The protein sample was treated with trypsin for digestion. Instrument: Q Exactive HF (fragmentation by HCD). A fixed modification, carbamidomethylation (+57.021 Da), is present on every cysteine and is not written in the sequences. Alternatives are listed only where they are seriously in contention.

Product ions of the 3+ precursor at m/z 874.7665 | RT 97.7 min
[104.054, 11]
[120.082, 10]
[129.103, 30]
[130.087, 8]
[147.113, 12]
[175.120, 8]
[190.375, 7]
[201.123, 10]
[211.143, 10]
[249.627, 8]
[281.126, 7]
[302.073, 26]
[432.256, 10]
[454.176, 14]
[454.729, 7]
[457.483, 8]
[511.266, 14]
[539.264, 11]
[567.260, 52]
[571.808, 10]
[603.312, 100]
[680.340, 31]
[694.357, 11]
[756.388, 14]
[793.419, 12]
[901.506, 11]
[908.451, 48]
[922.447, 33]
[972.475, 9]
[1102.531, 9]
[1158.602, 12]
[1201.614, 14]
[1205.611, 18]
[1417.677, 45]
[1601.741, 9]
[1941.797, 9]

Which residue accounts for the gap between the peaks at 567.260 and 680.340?
The observed gap, 113.080, agrees with the residue mass of leucine or isoleucine (L/I), 113.084.

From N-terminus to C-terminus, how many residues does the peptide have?
23 residues.

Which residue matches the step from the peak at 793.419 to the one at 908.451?
Subtraction gives 115.032, which matches the residue mass of aspartate (D) (115.027).

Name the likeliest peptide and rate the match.
[Gln->pyro-Glu]-QNMPLLVHGEVTDPSIDVFDREK (firm, 99%)

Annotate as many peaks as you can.
603.312: y10^2, 567.260: b5, 908.451: y7, 1417.677: b13, 922.447: y16^2, 680.340: b6, 129.103: y1-H2O, 1205.611: y10, 511.266: y8^2, 1201.614: b11, 454.176: b4, 147.113: y1, 793.419: y6, 694.357: y5, 104.054: M immonium, 539.264: a5, 120.082: F immonium, 211.143: internal-PL, 432.256: y3, 201.123: internal-VT, 1102.531: b10, 1601.741: b15, 130.087: y1-NH3, 454.729: y7^2

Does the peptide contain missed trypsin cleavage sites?
Cleavage did not occur after R21; the total is 1.

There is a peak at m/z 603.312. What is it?
The peak at m/z 603.312 is the ion y10^2, which here means the last 10 residues (PSIDVFDREK), charge 2+.

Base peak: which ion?
Peak at m/z 603.312, assigned y10^2: the last 10 residues (PSIDVFDREK), charge 2+.